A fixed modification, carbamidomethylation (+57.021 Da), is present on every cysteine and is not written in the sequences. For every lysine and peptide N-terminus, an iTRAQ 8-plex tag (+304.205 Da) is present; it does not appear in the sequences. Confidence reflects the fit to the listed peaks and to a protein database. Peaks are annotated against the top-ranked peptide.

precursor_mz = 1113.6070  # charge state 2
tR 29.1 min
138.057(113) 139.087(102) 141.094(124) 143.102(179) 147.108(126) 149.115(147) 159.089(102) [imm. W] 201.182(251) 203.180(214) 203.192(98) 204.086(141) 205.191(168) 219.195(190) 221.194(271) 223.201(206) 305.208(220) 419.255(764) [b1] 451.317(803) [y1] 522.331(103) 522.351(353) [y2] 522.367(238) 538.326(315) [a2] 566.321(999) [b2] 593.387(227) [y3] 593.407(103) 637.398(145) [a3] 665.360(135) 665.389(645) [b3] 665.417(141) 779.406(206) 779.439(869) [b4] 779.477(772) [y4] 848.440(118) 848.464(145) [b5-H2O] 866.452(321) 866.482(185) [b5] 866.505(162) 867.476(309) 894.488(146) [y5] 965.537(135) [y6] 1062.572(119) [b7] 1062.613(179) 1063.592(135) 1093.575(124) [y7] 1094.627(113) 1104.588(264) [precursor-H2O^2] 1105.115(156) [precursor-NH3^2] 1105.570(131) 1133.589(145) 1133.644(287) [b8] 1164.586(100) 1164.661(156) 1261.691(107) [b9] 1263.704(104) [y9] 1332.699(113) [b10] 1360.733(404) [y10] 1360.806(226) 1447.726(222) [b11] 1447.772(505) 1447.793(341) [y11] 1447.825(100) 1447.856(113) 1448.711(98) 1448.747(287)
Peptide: NFVNSPVAQADWAAK [0.99]
Formula: C87[13C]14H156N26[15N]2O28; Theoretical neutral mass: 2225.2054 Da; Precursor mass error: -2.7 ppm; Matched intensity: 57%; Cleavages seen: 14 of 14; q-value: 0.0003; From protein: Myosin heavy chain 11 (MYH11, A0ABI7XLU1); Neutral mass: 2225.199 Da; Order taken from the database: none

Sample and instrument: In terms of species, the sample is from Felis catus. Recorded for this sample: time: 7 days post-infection. The protease here was trypsin. Acquisition instrument: TripleTOF 5600.